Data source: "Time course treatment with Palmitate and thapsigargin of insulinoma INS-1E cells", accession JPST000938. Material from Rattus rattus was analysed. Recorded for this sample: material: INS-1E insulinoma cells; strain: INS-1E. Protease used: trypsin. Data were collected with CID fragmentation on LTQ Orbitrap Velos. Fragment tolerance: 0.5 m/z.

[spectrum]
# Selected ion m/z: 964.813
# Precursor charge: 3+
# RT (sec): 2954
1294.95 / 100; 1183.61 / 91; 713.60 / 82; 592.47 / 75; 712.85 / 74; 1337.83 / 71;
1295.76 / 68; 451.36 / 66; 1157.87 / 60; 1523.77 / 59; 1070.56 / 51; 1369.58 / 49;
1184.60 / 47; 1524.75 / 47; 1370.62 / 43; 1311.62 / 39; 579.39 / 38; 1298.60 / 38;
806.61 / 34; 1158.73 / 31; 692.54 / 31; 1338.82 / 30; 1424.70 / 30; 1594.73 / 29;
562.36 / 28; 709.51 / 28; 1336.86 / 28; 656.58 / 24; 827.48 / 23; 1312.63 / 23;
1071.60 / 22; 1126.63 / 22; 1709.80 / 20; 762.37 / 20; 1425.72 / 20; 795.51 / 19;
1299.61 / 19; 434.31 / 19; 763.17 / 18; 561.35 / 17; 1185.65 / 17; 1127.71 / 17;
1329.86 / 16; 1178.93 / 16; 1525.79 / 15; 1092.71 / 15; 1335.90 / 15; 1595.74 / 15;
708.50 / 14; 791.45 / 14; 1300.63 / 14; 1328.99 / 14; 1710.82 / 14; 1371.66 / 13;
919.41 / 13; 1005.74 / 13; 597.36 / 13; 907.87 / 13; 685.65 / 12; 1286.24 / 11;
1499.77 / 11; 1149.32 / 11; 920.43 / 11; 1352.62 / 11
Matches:
1. [iTRAQ8plex]-EYTEENIQLVADGC[Carbamidomethyl]C[Carbamidomethyl]NLQK[iTRAQ8plex] (prob. 99%)
PTMs: an iTRAQ 8-plex tag on the N-terminus, carbamidomethylation on C14, carbamidomethylation on C15 and an iTRAQ 8-plex tag on K19; Chemical formula: C108[13C]14H198N32[15N]2O42S2; Cleavages seen: 13 of 18; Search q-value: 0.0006; Source protein: Monofunctional C1-tetrahydrofolate synthase, mitochondrial (Mthfd1l, B2GUZ3); Location: 764-782; Measured neutral mass: 2891.417 Da; Order not shown by the fragments: T3-E4, E5-N6, I7-Q8, D12-G13
Annotated peaks: 434.31 (b1), 451.36 (y1), 561.35 (y2-H2O), 562.36 (y2-NH3), 579.39 (y2), 592.47 (y7++ or b7++), 597.36 (b2), 656.58 (b8++), 685.65 (y9++), 692.54 (y3), 712.85 (b9++), 762.37 (b10++), 791.45 (y11++), 806.61 (y4), 827.48 (b4), 1070.56 (b6), 1071.60 (b6 M+1), 1126.63 (y6), 1127.71 (y6 M+1), 1157.87 (b17++), 1183.61 (y7 or b7), 1298.60 (y8), 1299.61 (y8 M+1), 1311.62 (b8), 1312.63 (b8 M+1), 1352.62 (y9-NH3), 1369.58 (y9), 1370.62 (y9 M+1), 1424.70 (b9), 1425.72 (b9 M+1), 1523.77 (b10), 1524.75 (b10 M+1), 1594.73 (b11), 1595.74 (b11 M+1), 1709.80 (y12 or b12)